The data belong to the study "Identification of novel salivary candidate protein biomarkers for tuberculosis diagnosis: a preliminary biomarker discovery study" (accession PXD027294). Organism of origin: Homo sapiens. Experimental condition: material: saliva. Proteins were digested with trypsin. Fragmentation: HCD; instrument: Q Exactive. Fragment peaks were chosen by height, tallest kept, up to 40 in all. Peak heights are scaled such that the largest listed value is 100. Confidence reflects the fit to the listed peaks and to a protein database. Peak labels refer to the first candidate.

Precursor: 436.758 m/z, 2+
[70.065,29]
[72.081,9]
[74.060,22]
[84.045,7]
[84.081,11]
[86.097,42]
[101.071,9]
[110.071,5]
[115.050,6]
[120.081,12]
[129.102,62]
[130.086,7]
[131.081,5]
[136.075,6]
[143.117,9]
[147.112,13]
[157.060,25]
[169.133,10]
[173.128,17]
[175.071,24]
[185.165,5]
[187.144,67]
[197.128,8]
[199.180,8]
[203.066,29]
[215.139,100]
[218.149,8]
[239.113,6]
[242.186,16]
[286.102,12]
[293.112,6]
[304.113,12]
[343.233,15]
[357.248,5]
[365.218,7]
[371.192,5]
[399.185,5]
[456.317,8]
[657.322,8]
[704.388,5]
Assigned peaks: 215.14 is y2+ +PV; 343.23 is y3+ +K; 456.32 is y4+ +I; 203.07 is b2+ +SD; 304.11 is b3+ +T; 197.13 is y2-H2O+; 286.10 is b3-H2O+; 399.19 is b4-H2O+; 175.07 is a2+; 242.19 is int(IK); 70.07 is imm P; 72.08 is imm V; 74.06 is imm T; 84.08 is imm K-NH3; 86.10 is imm L/I
Plausible peptides: {"SDTLIKPV": 0.99}
Modified residues: none; Elemental formula: C39H69N9O13; Monoisotopic mass: 871.5015 Da; Bond coverage: 5 of 7; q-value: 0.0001; Source protein: Alpha-2-macroglobulin-like protein 1 (A2ML1, A8K2U0); Organism: Homo sapiens; Measured neutral mass: 871.501 Da; Cleavage: one end was not made by the enzyme